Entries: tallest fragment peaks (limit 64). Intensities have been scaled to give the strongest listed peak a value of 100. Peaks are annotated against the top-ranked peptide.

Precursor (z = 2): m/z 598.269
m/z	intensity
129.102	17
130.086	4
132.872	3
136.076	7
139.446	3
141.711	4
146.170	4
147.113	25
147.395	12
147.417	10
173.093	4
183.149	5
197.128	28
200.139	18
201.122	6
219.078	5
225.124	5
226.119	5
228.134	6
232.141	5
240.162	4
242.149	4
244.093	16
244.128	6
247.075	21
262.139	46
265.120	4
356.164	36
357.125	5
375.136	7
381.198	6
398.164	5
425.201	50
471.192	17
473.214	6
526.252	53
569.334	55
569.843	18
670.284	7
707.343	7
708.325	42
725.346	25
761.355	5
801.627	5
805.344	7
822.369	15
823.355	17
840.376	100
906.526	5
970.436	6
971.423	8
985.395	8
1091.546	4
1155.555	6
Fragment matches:
129.102 → y1-H2O
130.086 → y1-NH3
136.076 → imm(Y)
147.113 → y1
173.093 → int AT
197.128 → a2
219.078 → int MD-CO
225.124 → b2
244.093 → int DQ
244.128 → y2-H2O
247.075 → int MD
262.139 → y2
265.120 → int TY
356.164 → b3
375.136 → int MDQ
425.201 → y3
471.192 → b4
526.252 → y4
670.284 → b6
707.343 → y6-H2O
708.325 → y6-NH3
725.346 → y6
822.369 → y7-H2O
823.355 → y7-NH3
840.376 → y7
971.423 → y8
Top hit: [Gln->pyro-Glu]-QLMDQATYDK
Confidence: confident, 99%
Modified residues: cyclisation to pyroglutamate on the N-terminus
Formula: C51H78N12O19S
Calculated mass: 1194.5227 Da
Precursor neutral mass: 1194.523 Da
Order taken from the database: Q1-L2, Q5-A6

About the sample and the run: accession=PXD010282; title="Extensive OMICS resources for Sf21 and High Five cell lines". The study covers Spodoptera frugiperda and Trichoplusia ni. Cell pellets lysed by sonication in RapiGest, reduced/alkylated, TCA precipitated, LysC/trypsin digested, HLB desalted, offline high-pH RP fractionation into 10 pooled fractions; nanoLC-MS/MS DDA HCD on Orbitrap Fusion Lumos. Proteolysis: trypsin. Where isotope peaks gave a fragment's charge, it was converted to its singly charged m/z.